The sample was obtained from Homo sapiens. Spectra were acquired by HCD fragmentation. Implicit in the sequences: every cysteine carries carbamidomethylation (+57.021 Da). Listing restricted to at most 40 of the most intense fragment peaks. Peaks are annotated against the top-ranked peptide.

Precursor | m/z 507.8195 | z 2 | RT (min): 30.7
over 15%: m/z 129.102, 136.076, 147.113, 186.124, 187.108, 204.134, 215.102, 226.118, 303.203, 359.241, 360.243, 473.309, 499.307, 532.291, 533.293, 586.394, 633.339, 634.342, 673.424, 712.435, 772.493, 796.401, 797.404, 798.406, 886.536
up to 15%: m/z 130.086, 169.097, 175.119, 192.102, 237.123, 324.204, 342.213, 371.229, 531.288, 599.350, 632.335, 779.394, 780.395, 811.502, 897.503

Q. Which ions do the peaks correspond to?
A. y2-NH3 at 187.108; y1-H2O at 129.102; y9 at 886.536; y2 at 204.134; y7 at 673.424; y8 at 772.493; y3 at 303.203; precursor-NH3++ at 499.307; y5 at 473.309; b7 at 712.435; b2-NH3 at 226.118; y2-H2O at 186.124; y6 at 586.394; y1 at 147.113; b6 at 599.350; b3 at 342.213; b8 at 811.502; y1-NH3 at 130.086; b3-H2O at 324.204; SIGI internal at 371.229

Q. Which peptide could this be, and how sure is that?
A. KNVSIGIVGK
Certainty: very strong

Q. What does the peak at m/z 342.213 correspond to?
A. The peak at m/z 342.213 is the ion b3, which here means the first 3 residues (KNV), charge 1+.

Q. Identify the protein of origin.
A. Proteasome subunit alpha type-1 (PSMA1, P25786), residues 208 to 217.